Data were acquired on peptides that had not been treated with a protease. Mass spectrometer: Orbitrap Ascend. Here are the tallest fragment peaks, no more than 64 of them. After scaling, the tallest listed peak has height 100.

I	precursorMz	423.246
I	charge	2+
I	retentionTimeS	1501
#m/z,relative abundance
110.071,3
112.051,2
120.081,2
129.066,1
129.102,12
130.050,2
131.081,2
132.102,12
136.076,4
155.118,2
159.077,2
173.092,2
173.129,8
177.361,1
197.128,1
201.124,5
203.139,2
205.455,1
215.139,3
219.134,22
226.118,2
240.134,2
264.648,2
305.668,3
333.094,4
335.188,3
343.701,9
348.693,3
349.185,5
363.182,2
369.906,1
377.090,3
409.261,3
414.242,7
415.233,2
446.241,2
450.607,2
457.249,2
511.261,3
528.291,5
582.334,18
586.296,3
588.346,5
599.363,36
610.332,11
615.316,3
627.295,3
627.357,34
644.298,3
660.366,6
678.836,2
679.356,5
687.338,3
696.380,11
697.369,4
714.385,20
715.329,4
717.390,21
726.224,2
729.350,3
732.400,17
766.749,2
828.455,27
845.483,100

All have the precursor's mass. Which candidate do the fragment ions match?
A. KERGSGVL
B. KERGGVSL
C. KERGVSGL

(B)
The counts of b and y ions that match are 6 for A, 9 for B and 5 for C.

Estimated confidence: 98%
Fragment assignments: {"132.102": "y1", "219.134": "y2", "588.346": "y6", "717.390": "y7", "414.242": "b3", "528.291": "b5", "264.648": "b5++", "627.357": "b6", "714.385": "b7", "201.124": "y2-H2O", "240.134": "b2-H2O", "511.261": "b5-NH3", "610.332": "b6-NH3", "305.668": "b6-NH3++", "696.380": "b7-H2O", "697.369": "b7-NH3", "348.693": "b7-H2O++", "349.185": "b7-NH3++", "599.363": "a6", "845.483": "p"}